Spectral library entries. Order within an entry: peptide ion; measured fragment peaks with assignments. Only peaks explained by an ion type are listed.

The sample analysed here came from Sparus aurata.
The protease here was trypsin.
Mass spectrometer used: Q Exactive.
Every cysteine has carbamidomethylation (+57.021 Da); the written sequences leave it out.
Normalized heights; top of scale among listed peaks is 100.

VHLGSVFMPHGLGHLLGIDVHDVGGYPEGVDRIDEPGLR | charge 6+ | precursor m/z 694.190
350.22 ... 39 (b(3))
352.16 ... 17 (DVH internal)
442.28 ... 57 (y(4))
478.27 ... 23 (y(8)++)
484.92 ... 20 (y(13)+++)
485.25 ... 30 (y(13)+++ 13C)
490.59 ... 12 (b(14)+++)
490.92 ... 15 (b(14)+++ 13C)
494.27 ... 14 (b(5))
528.28 ... 12 (b(15)+++)
571.32 ... 49 (y(5))
575.33 ... 13 (b(6)-H2O)
593.34 ... 17 (b(6))
599.31 ... 14 (PHGLGH internal)
613.83 ... 34 (y(11)++)
614.33 ... 41 (y(11)++ 13C)
678.35 ... 20 (y(12)++)
686.34 ... 18 (y(6))
726.87 ... 100 (y(13)++)
735.37 ... 30 (b(14)++)
740.41 ... 31 (b(7))
822.41 ... 29 (y(23)+++)
836.92 ... 20 (y(15)++)
860.10 ... 34 (y(24)+++)
865.43 ... 93 (y(16)++)
871.44 ... 18 (b(8))
914.96 ... 59 (y(17)++)
972.47 ... 91 (y(18)++)
1041.00 ... 18 (y(19)++)
1041.50 ... 40 (y(19)++ 13C)
Chance of being right: 99%

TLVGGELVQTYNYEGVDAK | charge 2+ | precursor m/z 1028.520
147.11 ... 17 (y(1))
187.14 ... 98 (a(2))
215.14 ... 100 (b(2))
218.15 ... 31 (y(2))
244.09 ... 32 (GGE internal)
314.21 ... 11 (b(3))
329.18 ... 16 (VQT internal)
333.17 ... 27 (y(3))
343.16 ... 19 (VGGE internal)
357.17 ... 27 (GGEL internal)
428.25 ... 23 (b(5))
489.26 ... 48 (y(5))
529.30 ... 13 (a(6))
539.28 ... 30 (b(6)-H2O)
557.29 ... 26 (b(6))
618.31 ... 25 (y(6))
652.36 ... 26 (b(7)-H2O)
670.37 ... 23 (b(7))
781.37 ... 17 (y(7))
895.41 ... 40 (y(8))
1058.48 ... 48 (y(9))
1159.52 ... 57 (y(10))
1269.57 ... 25 (y(11)-H2O)
1270.55 ... 52 (y(11)-NH3)
1287.58 ... 70 (y(11))
1386.64 ... 56 (y(12))
1499.73 ... 23 (y(13))
1685.79 ... 13 (y(15))
1742.81 ... 28 (y(16))
Chance of being right: 99%

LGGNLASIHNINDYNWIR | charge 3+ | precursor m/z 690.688
143.12 ... 24 (a(2))
159.09 ... 16 (imm W)
171.11 ... 58 (b(2))
175.12 ... 35 (y(1))
200.14 ... 17 (a(3))
228.13 ... 30 (b(3))
229.09 ... 34 (GGN internal)
314.18 ... 21 (a(4))
342.18 ... 37 (b(4))
409.22 ... 14 (ASIH internal)
474.28 ... 14 (y(3))
588.32 ... 23 (y(4))
664.31 ... 14 (y(10)-NH3++)
672.82 ... 64 (y(10)++)
751.38 ... 73 (y(5))
772.88 ... 20 (y(12)++)
799.89 ... 14 (y(13)-NH3++)
808.40 ... 49 (y(13)++)
864.94 ... 19 (y(14)++)
866.41 ... 31 (y(6))
950.47 ... 20 (y(16)++)
970.47 ... 22 (y(17)-NH3++)
978.98 ... 56 (y(17)++)
980.45 ... 83 (y(7))
1093.54 ... 50 (y(8))
1190.56 ... 16 (y(9)-NH3)
1207.58 ... 100 (y(9))
1344.64 ... 75 (y(10))
1544.75 ... 20 (y(12))
1545.76 ... 21 (y(12) 13C)
Chance of being right: 99%